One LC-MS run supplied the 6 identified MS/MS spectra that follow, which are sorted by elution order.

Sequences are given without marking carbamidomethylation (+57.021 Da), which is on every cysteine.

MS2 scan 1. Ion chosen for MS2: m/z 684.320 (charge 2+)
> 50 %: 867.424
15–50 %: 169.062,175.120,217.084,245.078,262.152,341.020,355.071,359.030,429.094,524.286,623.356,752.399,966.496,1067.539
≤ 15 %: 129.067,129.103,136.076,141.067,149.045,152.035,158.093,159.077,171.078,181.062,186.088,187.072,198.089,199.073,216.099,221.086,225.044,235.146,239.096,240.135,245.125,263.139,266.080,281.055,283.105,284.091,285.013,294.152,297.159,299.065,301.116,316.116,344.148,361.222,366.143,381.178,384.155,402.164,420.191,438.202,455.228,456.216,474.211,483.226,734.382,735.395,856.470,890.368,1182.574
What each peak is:
- 136.076: imm(Y)
- 158.093: a2
- 169.062: b2-NH3
- 175.120: y1
- 186.088: b2
- 199.073: int. N(deam)T-H2O
- 217.084: int. N(deam)T
- 235.146: int. VY-CO
- 245.078: int. DE
- 245.125: y2-NH3
- 262.152: y2
- 263.139: int. VY
- 283.105: b3-H2O
- 284.091: b3-NH3
- 301.116: b3
- 344.148: int. VDE
- 361.222: y3
- 384.155: b4-H2O
- 402.164: b4
- 483.226: b5-H2O
- 524.286: y4
- 623.356: y5
- 734.382: y6-H2O
- 752.399: y6
- 867.424: y7
- 966.496: y8
- 1067.539: y9
- 1182.574: y10
Interpretation: GQN(deam)TVDEVYVSR
Match probability: 0.90
Next best: nothing close
Backbone bonds with an ion: 10 of 11

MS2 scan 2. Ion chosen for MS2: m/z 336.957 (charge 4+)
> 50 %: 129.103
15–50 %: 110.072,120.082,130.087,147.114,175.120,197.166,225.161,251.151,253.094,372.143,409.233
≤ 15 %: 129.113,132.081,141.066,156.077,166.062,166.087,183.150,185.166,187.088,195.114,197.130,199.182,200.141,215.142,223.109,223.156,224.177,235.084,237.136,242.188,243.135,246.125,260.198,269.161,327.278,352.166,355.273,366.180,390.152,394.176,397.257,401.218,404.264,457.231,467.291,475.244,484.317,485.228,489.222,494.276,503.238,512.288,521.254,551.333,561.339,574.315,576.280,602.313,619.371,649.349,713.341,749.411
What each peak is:
- 110.072: imm(H)
- 129.103: y1-H2O
- 130.087: y1-NH3
- 147.114: y1
- 224.177: b2-H2O
- 225.161: b2-NH3
- 242.188: b2
- 260.198: y2
- 327.278: a3
- 352.166: int. VHD
- 355.273: b3
- 366.180: int. DHL
- 390.152: int. HDH
- 397.257: y3
- 467.291: b4-NH3
- 484.317: b4
- 489.222: int. VHDH
- 494.276: y4-H2O
- 503.238: int. HDHL
- 512.288: y4
- 649.349: y5
Interpretation: KILELVHDHLK
Match probability: 0.99
Next best: nothing close
Backbone bonds with an ion: 8 of 10

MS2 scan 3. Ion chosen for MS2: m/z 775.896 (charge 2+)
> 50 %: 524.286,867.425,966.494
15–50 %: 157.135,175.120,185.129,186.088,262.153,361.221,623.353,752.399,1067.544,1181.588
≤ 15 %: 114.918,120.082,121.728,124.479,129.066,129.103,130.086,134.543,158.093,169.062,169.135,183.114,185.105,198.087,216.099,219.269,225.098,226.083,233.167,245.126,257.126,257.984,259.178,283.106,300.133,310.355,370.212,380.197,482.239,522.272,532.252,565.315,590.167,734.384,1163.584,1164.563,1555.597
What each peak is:
- 129.066: int. AG
- 157.135: a2
- 158.093: y1-NH3
- 175.120: y1
- 185.129: b2
- 186.088: int. GQ
- 198.087: int. NT-H2O
- 216.099: int. NT
- 245.126: y2-NH3
- 257.126: int. AGQ
- 262.153: y2
- 300.133: int. GQN
- 361.221: y3
- 370.212: b4
- 524.286: y4
- 623.353: y5
- 734.384: y6-H2O
- 752.399: y6
- 867.425: y7
- 966.494: y8
- 1067.544: y9
- 1163.584: y10-H2O
- 1164.563: y10-NH3
- 1181.588: y10
Interpretation: LAGQNTVDEVYVSR
Match probability: 0.99
Next best: nothing close
Backbone bonds with an ion: 11 of 13

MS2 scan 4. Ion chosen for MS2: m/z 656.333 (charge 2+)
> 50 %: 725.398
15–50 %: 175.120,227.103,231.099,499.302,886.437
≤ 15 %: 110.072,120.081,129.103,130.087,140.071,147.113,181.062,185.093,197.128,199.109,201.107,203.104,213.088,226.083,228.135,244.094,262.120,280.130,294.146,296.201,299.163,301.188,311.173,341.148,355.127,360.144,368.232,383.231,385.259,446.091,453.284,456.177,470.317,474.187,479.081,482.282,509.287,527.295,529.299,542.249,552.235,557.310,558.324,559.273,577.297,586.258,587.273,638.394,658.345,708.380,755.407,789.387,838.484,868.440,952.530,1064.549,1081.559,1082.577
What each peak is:
- 175.120: y1
- 199.109: int. PE-CO
- 203.104: a2
- 213.088: b2-H2O
- 226.083: int. EN-H2O
- 227.103: int. PE
- 228.135: int. NI
- 231.099: b2
- 244.094: int. EN
- 341.148: int. PEN
- 360.144: b3
- 368.232: y3-NH3
- 385.259: y3
- 456.177: b4-H2O
- 474.187: b4
- 482.282: y4-NH3
- 499.302: y4
- 559.273: a5
- 587.273: b5
- 708.380: y6-NH3
- 725.398: y6
- 838.484: y7
- 952.530: y8
- 1064.549: y9-NH3
- 1081.559: y9
Interpretation: TEENIPENPLR
Match probability: 0.99
Next best: nothing close
Backbone bonds with an ion: 7 of 10

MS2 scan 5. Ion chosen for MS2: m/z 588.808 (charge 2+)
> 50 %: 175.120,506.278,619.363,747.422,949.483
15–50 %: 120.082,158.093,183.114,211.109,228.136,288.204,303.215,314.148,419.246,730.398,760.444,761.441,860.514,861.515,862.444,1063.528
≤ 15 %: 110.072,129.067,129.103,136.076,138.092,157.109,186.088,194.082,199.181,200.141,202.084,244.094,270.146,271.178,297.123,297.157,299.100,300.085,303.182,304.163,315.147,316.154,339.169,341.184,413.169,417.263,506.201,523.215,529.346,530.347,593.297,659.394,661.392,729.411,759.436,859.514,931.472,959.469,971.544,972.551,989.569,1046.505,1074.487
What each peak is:
- 157.109: y1-H2O
- 158.093: y1-NH3
- 175.120: y1
- 200.141: a2
- 202.084: int. NS
- 211.109: b2-NH3
- 228.136: b2
- 244.094: int. DQ
- 271.178: y2-NH3
- 288.204: y2
- 297.157: b3-H2O
- 413.169: b4-NH3
- 419.246: y3
- 506.278: y4
- 619.363: y5
- 729.411: y6-H2O
- 730.398: y6-NH3
- 747.422: y6
- 862.444: y7
- 931.472: y8-H2O
- 949.483: y8
- 1046.505: y9-NH3
- 1063.528: y9
Interpretation: LNSDQLSMLR
Match probability: 0.99
Next best: nothing close
Backbone bonds with an ion: 9 of 9

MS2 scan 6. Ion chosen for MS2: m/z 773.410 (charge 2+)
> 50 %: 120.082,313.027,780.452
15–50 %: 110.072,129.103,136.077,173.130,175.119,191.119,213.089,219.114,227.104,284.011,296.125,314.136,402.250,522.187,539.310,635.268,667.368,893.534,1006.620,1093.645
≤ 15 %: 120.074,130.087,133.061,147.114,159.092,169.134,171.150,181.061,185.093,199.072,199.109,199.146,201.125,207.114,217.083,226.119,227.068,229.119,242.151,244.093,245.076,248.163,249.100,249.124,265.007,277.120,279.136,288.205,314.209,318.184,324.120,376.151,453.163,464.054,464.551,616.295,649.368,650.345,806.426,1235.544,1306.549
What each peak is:
- 110.072: imm(H)
- 173.130: int. SL-CO
- 175.119: y1
- 185.093: int. DP-CO
- 199.072: a2
- 199.109: int. PE-CO
- 201.125: int. SL
- 213.089: int. DP
- 217.083: int. ES
- 227.068: b2
- 227.104: int. PE
- 242.151: int. LQ
- 288.205: y2
- 296.125: a3
- 314.136: int. PES
- 314.209: int. SLL
- 324.120: b3
- 402.250: y3
- 453.163: b4
- 522.187: b5-H2O
- 539.310: y4
- 635.268: b6-H2O
- 650.345: y5-NH3
- 667.368: y5
- 780.452: y6
- 893.534: y7
- 1006.620: y8
- 1093.645: y9
Interpretation: (pyro)-QDPESLLLQHNLR
Match probability: 0.99
Next best: nothing close
Backbone bonds with an ion: 11 of 12

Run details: The sample analysed here came from Homo sapiens. Peptide fragmentation: HCD.